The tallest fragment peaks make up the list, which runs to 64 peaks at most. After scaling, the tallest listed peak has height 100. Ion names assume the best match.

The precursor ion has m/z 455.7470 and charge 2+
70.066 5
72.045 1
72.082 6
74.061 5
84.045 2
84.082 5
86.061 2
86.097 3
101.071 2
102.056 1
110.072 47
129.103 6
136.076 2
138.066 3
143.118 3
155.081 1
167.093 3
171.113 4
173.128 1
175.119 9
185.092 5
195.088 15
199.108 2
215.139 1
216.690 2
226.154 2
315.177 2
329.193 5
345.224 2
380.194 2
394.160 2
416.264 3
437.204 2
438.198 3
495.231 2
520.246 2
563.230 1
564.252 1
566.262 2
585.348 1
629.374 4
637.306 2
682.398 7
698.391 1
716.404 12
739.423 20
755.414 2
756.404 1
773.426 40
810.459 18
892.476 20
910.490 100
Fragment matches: 175.119 (y1+), 345.224 (y3+), 416.264 (y4+), 629.374 (y6+), 716.404 (y7+), 773.426 (y8+), 195.088 (b2+), 495.231 (b5+), 566.262 (b6+), 637.306 (b7+), 698.391 (y7-H2O+), 755.414 (y8-H2O+), 756.404 (y8-NH3+), 167.093 (a2+), 910.490 (precursor+), 72.082 (imm(V)), 110.072 (imm(H))
Candidates, best first:
* HGSNVAAVR (99%)
Elemental formula: C37H63N15O12
Theoretical neutral mass: 909.4781 Da
Mass error: +1.5 ppm
Explained intensity: 63%
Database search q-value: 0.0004
Protein: Neuralized-like protein 4 (NEURL4, Q96JN8)
Protein positions: 1421-1429
Species: Homo sapiens
Residues the ladder does not order: N4-V5
Probably co-isolated: VAGPKQPGR, 2+, precursor 455.27. Ions: 171.113 (b2+), 329.193 (y3+), 585.348 (y5+), 682.398 (y6+), 739.423 (y7+), 810.459 (y8+)

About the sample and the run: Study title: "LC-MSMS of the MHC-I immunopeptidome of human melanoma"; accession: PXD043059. Species sampled: Homo sapiens. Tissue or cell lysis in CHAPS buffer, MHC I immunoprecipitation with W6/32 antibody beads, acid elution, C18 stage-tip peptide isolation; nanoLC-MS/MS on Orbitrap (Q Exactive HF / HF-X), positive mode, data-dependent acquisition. Sample details: extract: MHC class I immunoprecipitated peptides. The peptides were measured without protease digestion.